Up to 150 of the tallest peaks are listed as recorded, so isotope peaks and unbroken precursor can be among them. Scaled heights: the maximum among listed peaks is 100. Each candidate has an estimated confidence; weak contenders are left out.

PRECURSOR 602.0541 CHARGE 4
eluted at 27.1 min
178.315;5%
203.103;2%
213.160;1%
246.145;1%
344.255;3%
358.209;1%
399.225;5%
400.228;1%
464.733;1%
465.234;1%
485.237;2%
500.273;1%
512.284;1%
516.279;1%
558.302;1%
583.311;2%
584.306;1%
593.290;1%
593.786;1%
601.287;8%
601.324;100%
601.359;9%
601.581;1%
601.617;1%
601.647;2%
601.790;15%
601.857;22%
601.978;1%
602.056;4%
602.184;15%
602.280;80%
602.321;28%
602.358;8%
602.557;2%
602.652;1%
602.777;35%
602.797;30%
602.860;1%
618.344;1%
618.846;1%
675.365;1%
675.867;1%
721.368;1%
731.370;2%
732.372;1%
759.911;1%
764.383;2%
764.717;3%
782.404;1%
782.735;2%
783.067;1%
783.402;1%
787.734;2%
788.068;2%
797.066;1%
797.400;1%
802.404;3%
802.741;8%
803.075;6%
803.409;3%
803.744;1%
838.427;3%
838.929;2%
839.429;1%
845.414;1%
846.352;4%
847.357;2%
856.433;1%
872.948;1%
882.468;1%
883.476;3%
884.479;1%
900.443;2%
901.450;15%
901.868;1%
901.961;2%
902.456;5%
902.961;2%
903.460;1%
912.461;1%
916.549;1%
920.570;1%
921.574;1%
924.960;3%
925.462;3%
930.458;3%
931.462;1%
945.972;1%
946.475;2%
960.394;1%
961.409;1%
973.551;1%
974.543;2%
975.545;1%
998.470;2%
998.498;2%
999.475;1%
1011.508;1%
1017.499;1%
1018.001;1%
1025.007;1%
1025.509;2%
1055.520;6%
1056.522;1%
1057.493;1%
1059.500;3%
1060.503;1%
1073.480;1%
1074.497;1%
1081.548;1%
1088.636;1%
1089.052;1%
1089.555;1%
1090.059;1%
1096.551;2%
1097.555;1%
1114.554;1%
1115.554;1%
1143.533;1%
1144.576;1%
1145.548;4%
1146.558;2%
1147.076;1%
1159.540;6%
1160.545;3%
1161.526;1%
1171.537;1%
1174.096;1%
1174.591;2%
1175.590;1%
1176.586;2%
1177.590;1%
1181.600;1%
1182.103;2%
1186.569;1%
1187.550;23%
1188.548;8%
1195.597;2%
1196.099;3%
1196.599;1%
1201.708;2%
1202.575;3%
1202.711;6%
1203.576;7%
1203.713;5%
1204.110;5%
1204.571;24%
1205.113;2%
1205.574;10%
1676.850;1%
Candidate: DPKGTSQNDPNWVVRHQGKEL
Estimated probability: 99%
PTMs: none
Chemical formula: C103H161N33O34
Monoisotopic mass: 2404.1884 Da
Precursor mass error: -0.4 ppm
Explained intensity: 10%
Protein: Thrombospondin-1 (THBS1, P07996)
Residues the ladder does not order: D1-P2, G4-T5, S6-Q7, D9-P10, W12-R15, Q17-G18
Ions assigned:
m/z 358.209: c3
m/z 516.279: c5
m/z 558.302: z5
m/z 602.056: prec(4+)
m/z 618.344: z10(2+)
m/z 618.846: z10(2+) 13C
m/z 675.365: z11(2+)
m/z 675.867: z11(2+) 13C
m/z 721.368: c19(3+)
m/z 731.370: c7
m/z 732.372: c7 13C
m/z 764.383: c20(3+)
m/z 764.717: c20(3+) 13C
m/z 802.404: prec(3+)
m/z 802.741: prec(3+) 13C
m/z 803.075: prec(3+) 13C2
m/z 803.409: prec(3+) 13C3
m/z 838.427: z14(2+)
m/z 838.929: z14(2+) 13C
m/z 839.429: z14(2+) 13C2
m/z 845.414: c8
m/z 856.433: c15(2+)
m/z 924.960: c16(2+)
m/z 925.462: c16(2+) 13C
m/z 945.972: z16(2+)
m/z 946.475: z16(2+) 13C
m/z 1017.499: c18(2+)
m/z 1018.001: c18(2+) 13C
m/z 1025.007: z18(2+)
m/z 1025.509: z18(2+) 13C
m/z 1057.493: c10
m/z 1081.548: c19(2+)
m/z 1089.052: z19(2+)
m/z 1089.555: z19(2+) 13C
m/z 1090.059: z19(2+) 13C2
m/z 1171.537: c11
m/z 1676.850: z14+H

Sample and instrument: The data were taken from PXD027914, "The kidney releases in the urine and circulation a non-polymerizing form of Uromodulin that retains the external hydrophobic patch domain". The sample was taken from Homo sapiens. Recorded for this sample: method: Orbitrap Fusion Lumos, chymotrypsin digest, EThcD. The peptides result from digestion with chymotrypsin. MS2 fragmentation method: EThcD.